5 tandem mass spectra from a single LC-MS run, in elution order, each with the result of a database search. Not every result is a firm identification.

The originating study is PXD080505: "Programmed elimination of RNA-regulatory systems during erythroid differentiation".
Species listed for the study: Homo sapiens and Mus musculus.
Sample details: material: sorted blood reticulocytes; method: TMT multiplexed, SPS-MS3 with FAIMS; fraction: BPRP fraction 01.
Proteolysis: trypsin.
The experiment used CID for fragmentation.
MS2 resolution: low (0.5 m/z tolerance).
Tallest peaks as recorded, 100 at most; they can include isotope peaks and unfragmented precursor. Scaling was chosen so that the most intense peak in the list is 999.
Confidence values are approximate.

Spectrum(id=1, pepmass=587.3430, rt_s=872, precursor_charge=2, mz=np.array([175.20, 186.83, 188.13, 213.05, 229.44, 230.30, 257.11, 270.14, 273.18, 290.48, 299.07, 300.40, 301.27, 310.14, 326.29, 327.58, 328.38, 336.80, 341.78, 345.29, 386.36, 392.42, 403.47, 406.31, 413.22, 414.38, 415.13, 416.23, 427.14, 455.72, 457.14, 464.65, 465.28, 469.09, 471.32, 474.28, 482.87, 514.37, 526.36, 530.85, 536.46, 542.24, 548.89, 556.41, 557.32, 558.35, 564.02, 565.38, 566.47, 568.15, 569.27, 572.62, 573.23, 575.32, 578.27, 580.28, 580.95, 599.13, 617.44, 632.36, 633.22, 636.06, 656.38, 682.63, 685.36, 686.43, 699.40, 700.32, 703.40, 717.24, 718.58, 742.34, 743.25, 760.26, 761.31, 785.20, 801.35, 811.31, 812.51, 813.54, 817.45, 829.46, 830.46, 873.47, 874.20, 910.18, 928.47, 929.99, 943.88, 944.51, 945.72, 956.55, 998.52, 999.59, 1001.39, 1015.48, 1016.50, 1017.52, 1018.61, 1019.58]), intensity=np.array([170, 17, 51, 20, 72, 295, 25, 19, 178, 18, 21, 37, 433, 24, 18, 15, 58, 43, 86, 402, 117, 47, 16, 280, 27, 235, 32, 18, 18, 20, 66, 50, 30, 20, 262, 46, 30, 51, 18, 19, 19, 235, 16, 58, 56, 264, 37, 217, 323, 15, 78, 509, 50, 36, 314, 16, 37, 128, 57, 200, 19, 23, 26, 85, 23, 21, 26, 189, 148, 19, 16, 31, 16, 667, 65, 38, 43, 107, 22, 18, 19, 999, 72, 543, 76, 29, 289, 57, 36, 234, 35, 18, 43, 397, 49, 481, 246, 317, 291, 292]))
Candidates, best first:
1) [TMT6plex]-ALGAGTEVAR [confident]
Fragment ions: 175.20 = y1; 273.18 = a1; 301.27 = b1; 345.29 = y3; 386.36 = a2; 414.38 = b2; 471.32 = b3; 474.28 = y4; 514.37 = a4; 542.24 = b4; 558.35 = y5-NH3; 575.32 = y5; 578.27 = parent-H2O²⁺; 599.13 = b5; 632.36 = y6; 633.22 = y6 13C; 685.36 = y7-H2O; 700.32 = b6; 703.40 = y7; 742.34 = y8-H2O; 743.25 = y8-H2O 13C; 760.26 = y8; 761.31 = y8 13C; 811.31 = b7-H2O; 829.46 = b7; 830.46 = b7 13C; 873.47 = y9; 928.47 = b8; 999.59 = b9

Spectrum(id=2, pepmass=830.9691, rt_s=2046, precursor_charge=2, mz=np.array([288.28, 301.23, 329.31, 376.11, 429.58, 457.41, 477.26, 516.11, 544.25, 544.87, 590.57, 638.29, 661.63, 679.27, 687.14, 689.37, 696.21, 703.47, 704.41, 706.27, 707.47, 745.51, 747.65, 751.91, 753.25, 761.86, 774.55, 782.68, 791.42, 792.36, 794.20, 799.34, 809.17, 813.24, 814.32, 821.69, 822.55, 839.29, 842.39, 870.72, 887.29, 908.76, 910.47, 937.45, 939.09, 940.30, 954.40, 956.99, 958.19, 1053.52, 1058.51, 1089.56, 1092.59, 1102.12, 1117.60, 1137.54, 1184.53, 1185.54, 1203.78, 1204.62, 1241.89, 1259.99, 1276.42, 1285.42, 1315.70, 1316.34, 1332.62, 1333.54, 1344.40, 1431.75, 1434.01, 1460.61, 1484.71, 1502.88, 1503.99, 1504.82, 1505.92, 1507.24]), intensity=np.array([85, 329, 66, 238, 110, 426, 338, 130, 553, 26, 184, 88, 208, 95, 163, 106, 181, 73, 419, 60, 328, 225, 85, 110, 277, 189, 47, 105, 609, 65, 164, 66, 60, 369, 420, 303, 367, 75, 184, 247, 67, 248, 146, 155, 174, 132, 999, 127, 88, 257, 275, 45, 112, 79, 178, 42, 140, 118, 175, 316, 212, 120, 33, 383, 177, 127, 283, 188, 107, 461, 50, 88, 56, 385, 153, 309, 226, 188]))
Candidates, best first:
1) [TMT6plex]-VQSYYSNLTK[TMT6plex] [confident]
Fragment ions: 301.23 = a1; 329.31 = b1; 376.11 = y1; 457.41 = b2; 477.26 = y2; 516.11 = a3; 544.25 = b3; 590.57 = y3; 679.27 = a4; 689.37 = b4-H2O; 704.41 = y4; 707.47 = b4; 774.55 = y5-NH3; 791.42 = y5; 792.36 = y5 13C; 821.69 = parent-H2O²⁺; 937.45 = y6-NH3; 954.40 = y6; 1053.52 = b7-H2O; 1117.60 = y7; 1184.53 = b8; 1185.54 = b8 13C; 1204.62 = y8; 1285.42 = b9; 1315.70 = y9-NH3; 1332.62 = y9; 1333.54 = y9 13C

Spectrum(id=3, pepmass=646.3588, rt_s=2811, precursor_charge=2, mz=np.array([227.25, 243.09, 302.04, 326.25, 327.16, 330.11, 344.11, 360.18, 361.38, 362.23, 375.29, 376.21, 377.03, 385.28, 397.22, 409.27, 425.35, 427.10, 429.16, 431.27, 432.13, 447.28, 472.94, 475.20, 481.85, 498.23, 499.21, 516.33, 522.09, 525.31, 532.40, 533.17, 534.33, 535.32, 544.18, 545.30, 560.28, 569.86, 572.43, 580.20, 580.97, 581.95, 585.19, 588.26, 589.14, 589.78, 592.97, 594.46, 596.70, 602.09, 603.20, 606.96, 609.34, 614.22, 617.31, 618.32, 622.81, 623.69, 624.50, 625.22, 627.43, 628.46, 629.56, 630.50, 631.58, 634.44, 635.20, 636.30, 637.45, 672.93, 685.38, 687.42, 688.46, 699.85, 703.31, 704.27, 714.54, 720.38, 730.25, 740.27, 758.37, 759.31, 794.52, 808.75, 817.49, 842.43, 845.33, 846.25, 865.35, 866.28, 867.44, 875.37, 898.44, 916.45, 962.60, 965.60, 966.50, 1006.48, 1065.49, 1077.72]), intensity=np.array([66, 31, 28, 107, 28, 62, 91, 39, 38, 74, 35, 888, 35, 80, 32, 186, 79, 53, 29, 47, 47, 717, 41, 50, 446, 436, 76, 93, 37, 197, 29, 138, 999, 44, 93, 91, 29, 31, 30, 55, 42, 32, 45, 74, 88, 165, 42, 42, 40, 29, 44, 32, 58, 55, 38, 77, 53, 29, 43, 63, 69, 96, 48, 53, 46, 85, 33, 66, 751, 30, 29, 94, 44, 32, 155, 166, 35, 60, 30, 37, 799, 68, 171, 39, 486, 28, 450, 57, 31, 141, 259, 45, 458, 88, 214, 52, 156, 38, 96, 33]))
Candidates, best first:
1) [Acetyl]-AESPAFLSAK[TMT6plex] [confident]
Fragment ions: 243.09 = b2; 302.04 = a3; 330.11 = b3; 376.21 = y1; 377.03 = y1 13C; 409.27 = b4-H2O; 427.10 = b4; 447.28 = y2; 481.85 = y7²⁺; 498.23 = b5; 499.21 = b5 13C; 516.33 = y3-H2O or y8-H2O²⁺; 525.31 = y8²⁺; 534.33 = y3; 535.32 = y3 13C; 589.78 = y9²⁺; 617.31 = a6; 637.45 = parent-H2O²⁺; 740.27 = b7-H2O; 758.37 = b7; 759.31 = b7 13C; 794.52 = y5; 845.33 = b8; 846.25 = b8 13C; 898.44 = b9-H2O; 916.45 = b9; 962.60 = y7

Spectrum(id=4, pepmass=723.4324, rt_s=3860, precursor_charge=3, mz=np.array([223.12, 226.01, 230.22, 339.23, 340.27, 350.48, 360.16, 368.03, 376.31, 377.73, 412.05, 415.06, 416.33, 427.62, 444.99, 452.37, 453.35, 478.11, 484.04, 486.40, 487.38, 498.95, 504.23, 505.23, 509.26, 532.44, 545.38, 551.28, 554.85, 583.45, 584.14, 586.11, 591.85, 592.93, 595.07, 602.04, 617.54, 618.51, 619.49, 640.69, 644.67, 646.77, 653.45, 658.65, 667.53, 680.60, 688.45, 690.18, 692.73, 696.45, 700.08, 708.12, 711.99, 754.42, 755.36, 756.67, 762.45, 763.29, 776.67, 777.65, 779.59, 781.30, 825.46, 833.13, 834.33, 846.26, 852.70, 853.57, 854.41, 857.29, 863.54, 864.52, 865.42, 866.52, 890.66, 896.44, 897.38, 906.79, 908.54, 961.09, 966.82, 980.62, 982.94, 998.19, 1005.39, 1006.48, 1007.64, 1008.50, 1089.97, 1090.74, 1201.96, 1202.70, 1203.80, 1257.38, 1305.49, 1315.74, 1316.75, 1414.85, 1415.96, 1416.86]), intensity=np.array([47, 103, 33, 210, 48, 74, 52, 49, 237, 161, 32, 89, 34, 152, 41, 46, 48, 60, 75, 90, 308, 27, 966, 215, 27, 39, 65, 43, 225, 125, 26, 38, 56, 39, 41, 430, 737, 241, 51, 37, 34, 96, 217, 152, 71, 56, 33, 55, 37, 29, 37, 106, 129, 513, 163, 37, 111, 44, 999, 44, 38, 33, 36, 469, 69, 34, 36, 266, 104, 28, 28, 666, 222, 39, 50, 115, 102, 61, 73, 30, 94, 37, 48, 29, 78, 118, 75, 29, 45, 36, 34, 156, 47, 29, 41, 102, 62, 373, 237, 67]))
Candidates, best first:
1) [Acetyl]-STFEK[TMT6plex]PQIIVHIQK[TMT6plex] [confident]
Fragment ions: 360.16 = b3-H2O; 376.31 = y1; 377.73 = y4²⁺; 427.62 = y5²⁺; 486.40 = y2-H2O; 487.38 = y2-NH3; 504.23 = y2; 505.23 = y2 13C; 545.38 = b7²⁺; 554.85 = y10³⁺; 602.04 = b8²⁺; 617.54 = y3; 618.51 = y3 13C; 646.77 = y12³⁺; 658.65 = b9²⁺; 708.12 = b10²⁺; 754.42 = y4; 755.36 = y4 13C; 776.67 = b11²⁺; 833.13 = b12²⁺; 853.57 = y5; 854.41 = y5 13C; 864.52 = b5; 865.42 = b5 13C; 896.44 = y11²⁺; 966.82 = y6; 1202.70 = b8; 1203.80 = b8 13C; 1315.74 = b9; 1316.75 = b9 13C; 1414.85 = b10; 1415.96 = b10 13C

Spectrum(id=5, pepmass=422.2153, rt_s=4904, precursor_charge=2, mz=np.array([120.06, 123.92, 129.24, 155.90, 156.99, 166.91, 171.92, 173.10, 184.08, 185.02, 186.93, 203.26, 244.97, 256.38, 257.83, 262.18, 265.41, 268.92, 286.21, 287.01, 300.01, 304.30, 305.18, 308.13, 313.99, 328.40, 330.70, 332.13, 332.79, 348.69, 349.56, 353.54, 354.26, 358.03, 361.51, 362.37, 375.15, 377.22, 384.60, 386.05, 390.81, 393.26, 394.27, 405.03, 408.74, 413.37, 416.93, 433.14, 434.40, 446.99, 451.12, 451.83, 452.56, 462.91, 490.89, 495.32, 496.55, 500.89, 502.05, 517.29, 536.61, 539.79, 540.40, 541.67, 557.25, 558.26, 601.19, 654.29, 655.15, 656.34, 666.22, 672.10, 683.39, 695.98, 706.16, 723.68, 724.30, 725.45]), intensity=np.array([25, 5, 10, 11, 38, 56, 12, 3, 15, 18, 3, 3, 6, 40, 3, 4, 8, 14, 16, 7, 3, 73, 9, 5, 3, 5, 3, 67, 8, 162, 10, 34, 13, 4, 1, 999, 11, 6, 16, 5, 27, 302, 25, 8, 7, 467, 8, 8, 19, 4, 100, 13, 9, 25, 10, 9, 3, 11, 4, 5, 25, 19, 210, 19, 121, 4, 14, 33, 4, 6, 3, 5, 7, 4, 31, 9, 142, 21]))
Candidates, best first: unknown